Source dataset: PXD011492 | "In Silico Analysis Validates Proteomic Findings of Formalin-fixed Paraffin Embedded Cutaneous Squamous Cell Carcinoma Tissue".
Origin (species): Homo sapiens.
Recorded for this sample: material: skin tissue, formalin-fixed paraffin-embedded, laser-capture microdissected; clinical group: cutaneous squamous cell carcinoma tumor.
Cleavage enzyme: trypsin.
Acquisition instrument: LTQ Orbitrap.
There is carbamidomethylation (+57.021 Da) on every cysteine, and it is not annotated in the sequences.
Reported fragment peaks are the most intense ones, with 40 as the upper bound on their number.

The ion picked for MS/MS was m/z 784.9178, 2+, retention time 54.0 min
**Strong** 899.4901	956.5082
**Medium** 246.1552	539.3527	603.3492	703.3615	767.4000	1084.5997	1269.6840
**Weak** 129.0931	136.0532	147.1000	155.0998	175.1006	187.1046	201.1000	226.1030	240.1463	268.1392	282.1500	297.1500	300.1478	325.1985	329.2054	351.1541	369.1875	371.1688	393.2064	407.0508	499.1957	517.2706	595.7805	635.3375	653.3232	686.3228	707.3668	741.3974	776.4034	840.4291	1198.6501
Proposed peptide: EAVANKGPVSVGVDAR (prob. 99%)
PTMs: none
Elemental formula: C66H113N21O23
Error: -6.9 ppm
Share of listed intensity explained: 69%
Bonds covered: 9 of 15
Taxon: Homo sapiens
Order taken from the database: E1-V3, S10-V11, G12-D14, A15-R16
Fragment ions: y10 = 956.5082, y9 = 899.4901, y11 = 1084.5997, y2 = 246.1552, y7 = 703.3615, y13 = 1269.6840, b8 = 767.4000, y12 = 1198.6501, precursor-NH3 2+ = 776.4034, y13 2+ = 635.3375, y8-NH3 2+ = 393.2064, y5 = 517.2706, b7-NH3 = 653.3232, internal-VS = 187.1046